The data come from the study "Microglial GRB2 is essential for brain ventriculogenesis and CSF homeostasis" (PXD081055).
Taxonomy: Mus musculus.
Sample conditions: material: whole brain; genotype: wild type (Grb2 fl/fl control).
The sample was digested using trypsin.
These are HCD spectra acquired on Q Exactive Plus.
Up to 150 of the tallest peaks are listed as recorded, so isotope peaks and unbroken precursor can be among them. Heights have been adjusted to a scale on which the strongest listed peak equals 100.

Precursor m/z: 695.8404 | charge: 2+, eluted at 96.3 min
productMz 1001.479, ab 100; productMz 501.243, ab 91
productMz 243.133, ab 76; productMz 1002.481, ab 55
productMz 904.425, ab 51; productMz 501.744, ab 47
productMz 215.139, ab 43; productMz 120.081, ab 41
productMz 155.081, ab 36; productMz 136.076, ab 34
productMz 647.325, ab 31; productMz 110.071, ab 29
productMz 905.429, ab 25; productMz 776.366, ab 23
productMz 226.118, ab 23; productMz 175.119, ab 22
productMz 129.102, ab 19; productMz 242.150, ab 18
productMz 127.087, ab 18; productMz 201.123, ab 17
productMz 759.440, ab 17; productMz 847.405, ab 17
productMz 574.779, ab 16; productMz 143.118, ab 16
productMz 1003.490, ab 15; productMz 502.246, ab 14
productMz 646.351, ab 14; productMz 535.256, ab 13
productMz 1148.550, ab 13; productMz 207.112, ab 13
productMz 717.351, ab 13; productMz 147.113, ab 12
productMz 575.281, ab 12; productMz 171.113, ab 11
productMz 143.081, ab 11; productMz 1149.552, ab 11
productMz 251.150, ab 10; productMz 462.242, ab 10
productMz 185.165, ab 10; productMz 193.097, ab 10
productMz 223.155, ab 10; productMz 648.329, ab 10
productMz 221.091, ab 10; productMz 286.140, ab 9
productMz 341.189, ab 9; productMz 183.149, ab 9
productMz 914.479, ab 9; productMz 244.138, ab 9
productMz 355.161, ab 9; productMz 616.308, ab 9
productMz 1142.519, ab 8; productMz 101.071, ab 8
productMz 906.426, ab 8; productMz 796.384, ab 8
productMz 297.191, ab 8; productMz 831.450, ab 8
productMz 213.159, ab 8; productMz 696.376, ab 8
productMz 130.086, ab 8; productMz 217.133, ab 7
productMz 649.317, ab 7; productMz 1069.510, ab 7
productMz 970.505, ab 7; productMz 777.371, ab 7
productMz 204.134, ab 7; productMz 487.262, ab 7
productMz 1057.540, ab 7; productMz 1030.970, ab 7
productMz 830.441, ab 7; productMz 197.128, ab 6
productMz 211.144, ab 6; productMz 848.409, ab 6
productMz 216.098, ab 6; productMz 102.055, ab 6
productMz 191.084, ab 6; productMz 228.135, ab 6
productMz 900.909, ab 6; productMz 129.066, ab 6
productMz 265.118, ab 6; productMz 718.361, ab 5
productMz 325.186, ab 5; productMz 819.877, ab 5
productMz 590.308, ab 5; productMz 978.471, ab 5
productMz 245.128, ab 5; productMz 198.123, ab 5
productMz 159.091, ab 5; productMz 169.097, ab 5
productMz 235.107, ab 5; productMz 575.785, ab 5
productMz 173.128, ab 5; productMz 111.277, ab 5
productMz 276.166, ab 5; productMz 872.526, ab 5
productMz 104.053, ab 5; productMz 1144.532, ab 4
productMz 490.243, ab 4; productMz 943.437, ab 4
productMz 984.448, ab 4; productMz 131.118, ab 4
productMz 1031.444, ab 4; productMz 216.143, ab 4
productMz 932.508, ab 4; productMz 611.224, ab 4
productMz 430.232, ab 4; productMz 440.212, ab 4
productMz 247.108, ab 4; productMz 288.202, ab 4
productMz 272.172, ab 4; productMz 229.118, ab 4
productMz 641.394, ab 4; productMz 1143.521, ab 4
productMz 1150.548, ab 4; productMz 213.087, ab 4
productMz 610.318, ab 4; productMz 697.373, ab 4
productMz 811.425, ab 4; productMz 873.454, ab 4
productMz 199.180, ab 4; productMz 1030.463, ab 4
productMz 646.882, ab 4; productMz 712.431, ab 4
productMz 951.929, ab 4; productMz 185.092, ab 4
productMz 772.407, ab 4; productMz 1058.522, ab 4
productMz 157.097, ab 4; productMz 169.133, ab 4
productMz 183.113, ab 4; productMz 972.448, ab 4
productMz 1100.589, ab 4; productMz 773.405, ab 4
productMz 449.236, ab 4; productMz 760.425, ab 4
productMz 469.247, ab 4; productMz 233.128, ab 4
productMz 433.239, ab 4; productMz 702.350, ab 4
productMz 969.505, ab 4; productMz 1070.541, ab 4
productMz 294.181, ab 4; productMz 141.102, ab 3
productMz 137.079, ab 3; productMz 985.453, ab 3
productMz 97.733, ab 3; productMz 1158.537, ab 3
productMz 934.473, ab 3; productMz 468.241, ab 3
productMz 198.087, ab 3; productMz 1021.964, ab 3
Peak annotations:
imm Q: 101.071
imm E: 102.055
imm F: 120.081
internal PG-CO: 127.087
internal GA: 129.066
internal PG: 155.081
imm W: 159.091
y1: 175.119
a2: 215.139
a2 iso1: 216.143
internal FP-CO: 217.133
internal PGA: 226.118
b2: 243.133
b2 iso1: 244.138
internal FP: 245.128
y2: 276.166
internal PGAE: 355.161
y3: 462.242
b4-H2O: 469.247
y9++: 501.243
y9++ iso1: 501.744
y9++ iso2: 502.246
y10++: 574.779
y10++ iso1: 575.281
y10++ iso2: 575.785
y4: 590.308
y5: 647.325
y5 iso1: 648.329
y6: 776.366
y6 iso1: 777.371
y7: 847.405
y7 iso1: 848.409
y8: 904.425
y8 iso1: 905.429
y8 iso2: 906.426
y9-NH3: 984.448
y9-NH3 iso1: 985.453
y9: 1001.479
y9 iso1: 1002.481
y9 iso2: 1003.490
y10: 1148.550
y10 iso1: 1149.552
y10 iso2: 1150.548
Proposed peptide: LEFPGAEGQWTR
Confidence in the match: firm
Mass error: -1.1 ppm
Intensity explained: 55%
Bond coverage: 10 of 11
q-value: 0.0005
Source protein: Neurexin-1 (Nrxn1, Q9CS84)
Location: 31-42
Specificity: one end was not made by the enzyme